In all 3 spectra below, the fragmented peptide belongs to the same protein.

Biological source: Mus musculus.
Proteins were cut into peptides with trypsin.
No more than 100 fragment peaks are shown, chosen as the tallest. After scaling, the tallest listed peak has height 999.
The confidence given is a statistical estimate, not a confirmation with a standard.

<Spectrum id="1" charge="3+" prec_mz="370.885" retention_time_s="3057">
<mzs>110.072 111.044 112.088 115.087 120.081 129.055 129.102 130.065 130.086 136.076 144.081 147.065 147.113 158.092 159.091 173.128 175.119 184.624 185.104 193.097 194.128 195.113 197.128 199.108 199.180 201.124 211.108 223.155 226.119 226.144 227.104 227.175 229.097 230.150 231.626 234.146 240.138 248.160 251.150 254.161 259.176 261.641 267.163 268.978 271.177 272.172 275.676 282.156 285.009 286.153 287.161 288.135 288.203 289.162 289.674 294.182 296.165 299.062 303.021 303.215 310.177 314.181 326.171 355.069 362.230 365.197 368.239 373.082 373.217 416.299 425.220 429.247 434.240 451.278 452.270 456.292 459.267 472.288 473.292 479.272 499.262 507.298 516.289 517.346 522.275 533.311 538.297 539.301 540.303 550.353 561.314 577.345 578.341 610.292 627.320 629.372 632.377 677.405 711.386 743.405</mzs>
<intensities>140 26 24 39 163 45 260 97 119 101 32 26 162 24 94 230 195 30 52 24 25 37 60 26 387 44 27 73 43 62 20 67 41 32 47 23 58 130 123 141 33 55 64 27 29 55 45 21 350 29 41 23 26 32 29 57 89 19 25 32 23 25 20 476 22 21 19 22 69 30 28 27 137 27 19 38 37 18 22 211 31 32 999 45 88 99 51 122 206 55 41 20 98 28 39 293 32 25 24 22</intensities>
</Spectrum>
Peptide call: PRPQVVWTK
Estimated confidence: 0.99
Labelled peaks:
  147.113 y1
  248.160 y2
  434.240 y3
  533.311 y4
  632.377 y5
  429.247 y7++
  507.298 y8++
  254.161 b2
  479.272 b4
  240.138 b4++
  578.341 b5
  289.674 b5++
  677.405 b6
  129.102 y1-H2O
  130.086 y1-NH3
  230.150 y2-H2O
  743.405 y6-NH3
  231.626 b4-NH3++
  561.314 b5-NH3
  451.278 a4
  711.386 PQVVWT internal
  112.088 Imm-R-NH3
  159.091 Imm-W

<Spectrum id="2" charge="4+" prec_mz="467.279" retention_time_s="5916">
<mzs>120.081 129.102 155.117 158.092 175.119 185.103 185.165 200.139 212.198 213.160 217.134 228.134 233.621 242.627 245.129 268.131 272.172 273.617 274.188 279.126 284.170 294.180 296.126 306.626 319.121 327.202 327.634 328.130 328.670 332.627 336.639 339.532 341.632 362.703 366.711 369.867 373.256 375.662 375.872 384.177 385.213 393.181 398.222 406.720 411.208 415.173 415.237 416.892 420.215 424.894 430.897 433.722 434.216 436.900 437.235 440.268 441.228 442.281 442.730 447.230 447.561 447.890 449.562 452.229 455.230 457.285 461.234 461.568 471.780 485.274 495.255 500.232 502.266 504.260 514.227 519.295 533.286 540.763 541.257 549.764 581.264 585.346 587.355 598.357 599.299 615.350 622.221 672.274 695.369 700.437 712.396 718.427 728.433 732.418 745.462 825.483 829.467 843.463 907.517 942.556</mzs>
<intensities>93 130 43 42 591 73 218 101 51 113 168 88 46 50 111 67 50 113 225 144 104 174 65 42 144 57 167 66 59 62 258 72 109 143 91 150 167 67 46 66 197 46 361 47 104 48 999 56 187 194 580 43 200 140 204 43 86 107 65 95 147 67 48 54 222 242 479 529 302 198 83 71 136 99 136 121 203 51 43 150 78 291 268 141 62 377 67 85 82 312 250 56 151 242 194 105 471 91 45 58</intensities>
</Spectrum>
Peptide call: KVGEALNLVIPFQGKPR
Estimated confidence: 0.99
Labelled peaks:
  175.119 y1
  272.172 y2
  457.285 y4
  585.346 y5
  732.418 y6
  366.711 y6++
  829.467 y7
  415.237 y7++
  942.556 y8
  471.780 y8++
  485.274 b5
  598.357 b6
  712.396 b7
  825.483 b8
  158.092 y1-NH3
  406.720 y7-NH3++
  718.427 y13-NH3++
  695.369 b7-NH3
  907.517 b9-NH3
  327.202 NLV internal
  120.081 Imm-F

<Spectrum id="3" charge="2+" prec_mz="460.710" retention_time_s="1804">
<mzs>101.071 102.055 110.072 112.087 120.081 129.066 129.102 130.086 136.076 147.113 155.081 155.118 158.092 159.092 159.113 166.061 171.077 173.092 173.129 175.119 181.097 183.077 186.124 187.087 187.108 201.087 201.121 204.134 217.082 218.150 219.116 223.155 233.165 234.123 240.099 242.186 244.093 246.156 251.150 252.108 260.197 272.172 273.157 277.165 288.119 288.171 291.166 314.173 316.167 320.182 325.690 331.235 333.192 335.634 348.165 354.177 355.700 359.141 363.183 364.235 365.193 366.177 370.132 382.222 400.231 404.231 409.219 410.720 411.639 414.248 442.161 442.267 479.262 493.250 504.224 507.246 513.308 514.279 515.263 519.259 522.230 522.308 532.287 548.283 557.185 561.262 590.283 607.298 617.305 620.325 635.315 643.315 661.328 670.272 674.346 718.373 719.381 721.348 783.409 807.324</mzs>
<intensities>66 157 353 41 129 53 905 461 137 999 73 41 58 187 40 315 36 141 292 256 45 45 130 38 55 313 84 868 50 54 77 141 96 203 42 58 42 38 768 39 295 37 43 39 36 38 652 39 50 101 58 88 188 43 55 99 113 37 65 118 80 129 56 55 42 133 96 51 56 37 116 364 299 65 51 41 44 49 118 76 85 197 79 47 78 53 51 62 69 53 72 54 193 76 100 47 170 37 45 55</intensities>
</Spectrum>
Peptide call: IHLDC(+47.98)SGK
Estimated confidence: 0.90
Labelled peaks:
  147.113 y1
  204.134 y2
  291.166 y3
  442.161 y4
  557.185 y5
  670.272 y6
  335.634 y6++
  807.324 y7
  251.150 b2
  364.235 b3
  479.262 b4
  359.141 b6++
  129.102 y1-H2O
  130.086 y1-NH3
  186.124 y2-H2O
  187.108 y2-NH3
  273.157 y3-H2O
  223.155 a2
  366.177 HLD internal
  110.072 Imm-H

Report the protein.
Myosin-binding protein C, fast-type (Mybpc2, Q5XKE0).

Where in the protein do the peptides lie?
IHLDCSGK (536-543), KVGEALNLVIPFQGKPR (848-864), PRPQVVWTK (863-871).

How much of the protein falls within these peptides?
3% of the protein: 32 of 1136 residues.